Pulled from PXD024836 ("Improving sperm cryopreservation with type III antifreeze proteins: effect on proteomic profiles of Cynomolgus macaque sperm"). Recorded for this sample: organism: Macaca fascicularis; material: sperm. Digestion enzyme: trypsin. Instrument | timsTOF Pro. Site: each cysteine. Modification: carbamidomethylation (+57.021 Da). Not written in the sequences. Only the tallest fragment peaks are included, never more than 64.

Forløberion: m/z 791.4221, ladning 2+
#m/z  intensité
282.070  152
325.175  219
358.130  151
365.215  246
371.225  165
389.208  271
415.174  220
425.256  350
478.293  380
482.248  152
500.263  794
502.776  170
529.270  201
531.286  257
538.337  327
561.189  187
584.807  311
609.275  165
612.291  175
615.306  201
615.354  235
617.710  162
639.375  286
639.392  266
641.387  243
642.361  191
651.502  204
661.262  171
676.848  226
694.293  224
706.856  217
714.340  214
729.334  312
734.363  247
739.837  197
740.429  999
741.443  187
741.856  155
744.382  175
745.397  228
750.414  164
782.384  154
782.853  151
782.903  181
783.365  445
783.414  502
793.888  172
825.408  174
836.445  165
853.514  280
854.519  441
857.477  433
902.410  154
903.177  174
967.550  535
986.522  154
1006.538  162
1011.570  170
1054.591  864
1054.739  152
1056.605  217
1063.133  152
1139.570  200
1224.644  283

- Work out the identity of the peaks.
  - 425.26: y3 +HLR
- 538.34: y4 +L
- 639.39: y5 +T
- 740.43: y6 +T
- 853.51: y7 +L
- 967.55: y8 +N
- 1054.59: y9 +S
- 415.17: b4
- 615.31: b6 +LS
- 729.33: b7 +N
- 825.41: b8-NH3
- 1139.57: b11-H2O
- 782.90: precursor-NH3++

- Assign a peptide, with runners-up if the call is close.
  GLEDLSNLTTLHLR
ID confidence: confident

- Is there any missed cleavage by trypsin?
  There are none.

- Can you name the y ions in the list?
  y3, y4, y5, y6, y7, y8 and y9.

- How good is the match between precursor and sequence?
  Taking 791.4334 as the calculated m/z, the error equals -14.3 ppm.